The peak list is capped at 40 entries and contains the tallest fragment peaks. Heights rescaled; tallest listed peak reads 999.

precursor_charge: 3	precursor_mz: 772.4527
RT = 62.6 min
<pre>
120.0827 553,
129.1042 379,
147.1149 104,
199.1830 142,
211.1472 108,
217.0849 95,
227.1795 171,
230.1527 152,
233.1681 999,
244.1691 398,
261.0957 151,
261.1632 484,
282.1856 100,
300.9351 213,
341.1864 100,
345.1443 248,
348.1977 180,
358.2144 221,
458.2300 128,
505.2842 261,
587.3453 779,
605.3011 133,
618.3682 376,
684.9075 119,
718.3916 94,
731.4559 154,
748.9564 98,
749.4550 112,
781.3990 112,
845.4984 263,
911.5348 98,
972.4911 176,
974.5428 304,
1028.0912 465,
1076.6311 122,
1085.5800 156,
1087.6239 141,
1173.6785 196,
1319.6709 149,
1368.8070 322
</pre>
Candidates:
#1 LFSEQITKPLAIENLLFNPK | firm
Chemical formula: C109H175N25O30
Error: +18.4 ppm
Intensity explained: 79%
Bond coverage: 15 of 19
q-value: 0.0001
Neutral mass: 2314.336 Da
Identified fragments: 120.08 -> imm(F) | 129.10 -> y1-H2O | 147.11 -> y1 | 199.18 -> int LL-CO | 211.15 -> int PL | 217.08 -> int SE | 227.18 -> int LL | 230.15 -> int TK | 233.17 -> a2 | 244.17 -> y2 | 261.16 -> b2 | 282.19 -> int PLA | 341.19 -> y3-NH3 | 345.14 -> int SEQ | 348.20 -> b3 | 358.21 -> y3 | 458.23 -> int SEQI | 505.28 -> y4 | 605.30 -> b5 | 618.37 -> y5 | 684.91 -> y12++ | 718.39 -> b6 | 731.46 -> y6 | 748.96 -> y13++ | 749.46 -> y13++ isotope | 845.50 -> y7 | 911.53 -> y16-NH3++ | 974.54 -> y8 | 1028.09 -> y18++ | 1087.62 -> y9 | 1368.81 -> y12

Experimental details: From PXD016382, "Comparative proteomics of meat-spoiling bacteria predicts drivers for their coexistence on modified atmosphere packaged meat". Proteolytic enzyme: trypsin. The fragmentation method was HCD, and the measurements were made on Q Exactive HF-X.